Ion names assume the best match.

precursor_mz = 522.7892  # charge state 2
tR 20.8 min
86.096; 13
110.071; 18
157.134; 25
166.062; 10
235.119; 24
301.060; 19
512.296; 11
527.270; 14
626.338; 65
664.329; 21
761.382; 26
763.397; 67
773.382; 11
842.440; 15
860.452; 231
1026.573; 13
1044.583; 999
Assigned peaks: 512.296 -> y4+ | 626.338 -> y5+ | 763.397 -> y6+ | 860.452 -> y7+ | 842.440 -> y7-H2O+ | 157.134 -> a2+ | 86.096 -> imm(L/I) | 110.071 -> imm(H)
Plausible peptides:
  ALPHNTHRV (99%)
Mods: none
Formula: C45H73N17O12
Matched intensity: 28%
Backbone bonds with an ion: 4 of 8
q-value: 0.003
From protein: GPI-anchor transamidase component GPAA1 (GPAA1, O43292)
Species: Homo sapiens
Measured neutral mass: 1043.564 Da

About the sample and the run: Sample: Homo sapiens. Experimental condition: run type: fraction series; strain: SK-N-MC expressing HLA-A*02:01; material: cells; health: Ewing sarcoma; treatment: untreated; extract: HLA class I peptides (bb7.2 immunoprecipitation); fraction: 10. These peptides were analyzed without prior protease digestion. The experiment used Orbitrap Fusion as its mass spectrometer.